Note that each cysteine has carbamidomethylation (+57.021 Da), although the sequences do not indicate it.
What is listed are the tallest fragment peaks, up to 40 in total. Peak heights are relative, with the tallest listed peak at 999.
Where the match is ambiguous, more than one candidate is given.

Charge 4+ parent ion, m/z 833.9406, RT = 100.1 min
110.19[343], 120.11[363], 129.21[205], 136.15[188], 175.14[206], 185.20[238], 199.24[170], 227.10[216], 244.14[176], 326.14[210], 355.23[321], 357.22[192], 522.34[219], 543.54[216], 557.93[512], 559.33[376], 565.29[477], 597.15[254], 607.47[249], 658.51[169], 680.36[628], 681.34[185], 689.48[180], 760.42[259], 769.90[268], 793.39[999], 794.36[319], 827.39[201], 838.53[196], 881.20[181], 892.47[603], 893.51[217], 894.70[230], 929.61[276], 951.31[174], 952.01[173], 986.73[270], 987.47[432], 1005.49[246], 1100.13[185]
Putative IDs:
- DADKLFHSEAVPIDHLIAPEQLVIDNIYR with an M+1 precursor: 90%
Bonds covered: 16 of 28
Precursor neutral mass: 3331.733 Da (M+1 peak)
Order taken from the database: D1-H7, S8-E9, P12-D14, P19-E20, N26-Y28
Peak annotations:
imm H: 110.19
imm F: 120.11
imm Y: 136.15
y(1): 175.14
b(9)²⁺: 522.34
b(10)²⁺: 557.93
b(15)³⁺: 559.33
y(4): 565.29
b(16)³⁺: 597.15
b(11)²⁺: 607.47
b(18)³⁺: 658.51
y(5): 680.36
y(5) 13C: 681.34
b(14)²⁺: 769.90
y(6): 793.39
y(6) 13C: 794.36
b(7): 827.39
b(15)²⁺: 838.53
y(7): 892.47
y(7) 13C: 893.51
b(17)²⁺: 951.31
b(18)²⁺: 987.47
y(8): 1005.49
b(20)²⁺: 1100.13

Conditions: Organism of origin: Salmonella phage SPN3US. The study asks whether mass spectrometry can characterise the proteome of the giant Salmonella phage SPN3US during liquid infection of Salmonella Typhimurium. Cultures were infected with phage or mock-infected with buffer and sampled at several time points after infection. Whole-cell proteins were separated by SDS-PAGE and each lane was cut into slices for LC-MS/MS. Recorded for this sample: material: cells; medium: M9CA medium with glucose. Proteolytic enzyme: trypsin. What were the spectra measured on? Orbitrap Fusion Lumos. Fragment tolerance: 0.5 m/z.